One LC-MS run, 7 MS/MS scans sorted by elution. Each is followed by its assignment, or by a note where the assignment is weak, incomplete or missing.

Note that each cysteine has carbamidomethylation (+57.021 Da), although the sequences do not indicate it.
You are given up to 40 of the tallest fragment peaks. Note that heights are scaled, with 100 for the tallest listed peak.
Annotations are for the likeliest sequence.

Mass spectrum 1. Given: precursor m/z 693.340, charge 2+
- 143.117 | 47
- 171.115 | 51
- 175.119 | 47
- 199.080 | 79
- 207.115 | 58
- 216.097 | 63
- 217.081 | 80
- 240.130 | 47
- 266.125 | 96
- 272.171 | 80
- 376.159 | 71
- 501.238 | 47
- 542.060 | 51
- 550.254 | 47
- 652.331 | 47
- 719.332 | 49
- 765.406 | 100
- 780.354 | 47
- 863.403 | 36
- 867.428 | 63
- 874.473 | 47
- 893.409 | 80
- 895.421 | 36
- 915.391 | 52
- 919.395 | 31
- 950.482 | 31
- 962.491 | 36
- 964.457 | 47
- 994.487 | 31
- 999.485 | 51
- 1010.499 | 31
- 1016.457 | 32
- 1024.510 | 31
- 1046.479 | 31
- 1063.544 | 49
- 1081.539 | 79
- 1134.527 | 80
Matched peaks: none
Best match: no confident match

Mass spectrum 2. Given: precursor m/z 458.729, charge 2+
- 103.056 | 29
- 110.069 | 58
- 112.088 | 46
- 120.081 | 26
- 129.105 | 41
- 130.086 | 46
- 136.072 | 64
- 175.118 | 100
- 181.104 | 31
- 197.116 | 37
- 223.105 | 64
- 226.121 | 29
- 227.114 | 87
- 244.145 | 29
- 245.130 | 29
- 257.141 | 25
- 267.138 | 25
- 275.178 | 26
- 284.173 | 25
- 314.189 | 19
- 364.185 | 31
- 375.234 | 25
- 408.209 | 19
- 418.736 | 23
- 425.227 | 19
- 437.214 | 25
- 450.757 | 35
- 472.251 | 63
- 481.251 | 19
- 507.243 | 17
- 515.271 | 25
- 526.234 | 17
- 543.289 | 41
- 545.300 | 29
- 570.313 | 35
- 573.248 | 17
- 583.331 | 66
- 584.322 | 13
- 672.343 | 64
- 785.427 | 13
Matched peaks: none
Best match: no peptide assigned

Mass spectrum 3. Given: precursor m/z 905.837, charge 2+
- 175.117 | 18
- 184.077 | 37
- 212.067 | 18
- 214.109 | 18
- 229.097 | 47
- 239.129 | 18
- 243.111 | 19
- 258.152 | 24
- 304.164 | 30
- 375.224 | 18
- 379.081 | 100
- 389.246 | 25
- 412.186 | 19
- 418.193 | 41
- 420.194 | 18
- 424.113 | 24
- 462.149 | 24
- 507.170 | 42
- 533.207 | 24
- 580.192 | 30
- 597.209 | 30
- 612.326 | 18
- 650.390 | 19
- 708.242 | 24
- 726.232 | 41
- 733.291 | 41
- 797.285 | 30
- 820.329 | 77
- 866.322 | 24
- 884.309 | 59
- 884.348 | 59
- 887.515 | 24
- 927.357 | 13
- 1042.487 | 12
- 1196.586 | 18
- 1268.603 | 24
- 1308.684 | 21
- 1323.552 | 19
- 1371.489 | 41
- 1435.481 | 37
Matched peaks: none
Best match: unassigned

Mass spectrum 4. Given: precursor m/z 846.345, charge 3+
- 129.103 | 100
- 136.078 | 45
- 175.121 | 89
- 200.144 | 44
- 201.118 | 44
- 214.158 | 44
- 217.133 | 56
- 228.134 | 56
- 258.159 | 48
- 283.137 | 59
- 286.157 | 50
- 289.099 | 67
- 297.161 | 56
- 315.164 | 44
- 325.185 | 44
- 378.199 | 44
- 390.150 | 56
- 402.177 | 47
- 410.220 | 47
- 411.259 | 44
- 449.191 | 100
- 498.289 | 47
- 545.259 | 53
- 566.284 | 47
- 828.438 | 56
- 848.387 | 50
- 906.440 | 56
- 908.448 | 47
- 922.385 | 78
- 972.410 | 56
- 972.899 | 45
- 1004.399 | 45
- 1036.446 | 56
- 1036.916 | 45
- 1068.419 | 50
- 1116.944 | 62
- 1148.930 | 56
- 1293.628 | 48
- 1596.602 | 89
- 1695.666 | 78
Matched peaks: none
Best match: no reliable match

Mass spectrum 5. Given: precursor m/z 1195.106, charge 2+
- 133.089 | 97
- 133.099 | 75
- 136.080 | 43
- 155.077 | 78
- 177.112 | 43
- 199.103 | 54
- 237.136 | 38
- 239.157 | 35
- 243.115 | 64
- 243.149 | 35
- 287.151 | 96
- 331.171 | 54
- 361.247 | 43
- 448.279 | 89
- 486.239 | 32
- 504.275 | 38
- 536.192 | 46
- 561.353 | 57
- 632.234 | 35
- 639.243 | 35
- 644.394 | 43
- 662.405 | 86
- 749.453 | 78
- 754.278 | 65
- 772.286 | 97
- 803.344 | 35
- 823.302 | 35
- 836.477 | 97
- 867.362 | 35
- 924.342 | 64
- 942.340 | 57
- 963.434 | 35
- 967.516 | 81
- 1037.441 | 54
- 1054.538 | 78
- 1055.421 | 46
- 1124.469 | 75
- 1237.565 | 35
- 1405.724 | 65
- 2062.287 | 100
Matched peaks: none
Best match: unassigned

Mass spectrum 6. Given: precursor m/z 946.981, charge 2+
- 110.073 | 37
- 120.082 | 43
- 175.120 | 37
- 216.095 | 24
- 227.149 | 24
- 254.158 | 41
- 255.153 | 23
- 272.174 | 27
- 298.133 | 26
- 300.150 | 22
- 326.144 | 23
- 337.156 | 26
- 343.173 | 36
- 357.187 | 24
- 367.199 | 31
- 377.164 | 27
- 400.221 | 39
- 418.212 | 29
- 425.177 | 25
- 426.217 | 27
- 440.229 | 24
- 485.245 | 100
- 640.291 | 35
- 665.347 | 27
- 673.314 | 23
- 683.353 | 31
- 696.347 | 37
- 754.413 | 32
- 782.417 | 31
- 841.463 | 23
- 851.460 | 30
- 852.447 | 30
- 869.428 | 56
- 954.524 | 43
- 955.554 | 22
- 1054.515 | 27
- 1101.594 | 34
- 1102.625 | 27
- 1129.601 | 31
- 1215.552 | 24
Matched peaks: none
Best match: none found

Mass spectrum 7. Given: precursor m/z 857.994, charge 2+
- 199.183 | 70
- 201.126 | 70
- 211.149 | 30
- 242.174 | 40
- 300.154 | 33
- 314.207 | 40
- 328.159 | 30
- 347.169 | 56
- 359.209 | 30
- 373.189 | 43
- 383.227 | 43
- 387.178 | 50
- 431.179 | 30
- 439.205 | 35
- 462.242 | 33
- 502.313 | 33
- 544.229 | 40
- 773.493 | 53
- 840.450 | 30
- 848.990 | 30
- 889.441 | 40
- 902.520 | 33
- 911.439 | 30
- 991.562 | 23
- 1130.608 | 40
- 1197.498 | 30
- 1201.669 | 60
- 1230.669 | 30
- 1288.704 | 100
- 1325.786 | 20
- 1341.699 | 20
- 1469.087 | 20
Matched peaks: none
Best match: no confident match

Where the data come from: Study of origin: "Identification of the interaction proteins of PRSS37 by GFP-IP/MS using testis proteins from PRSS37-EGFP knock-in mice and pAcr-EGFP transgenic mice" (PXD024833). organism=Mus musculus. Proteins were cut into peptides with trypsin. The mass spectrometer was TripleTOF 5600.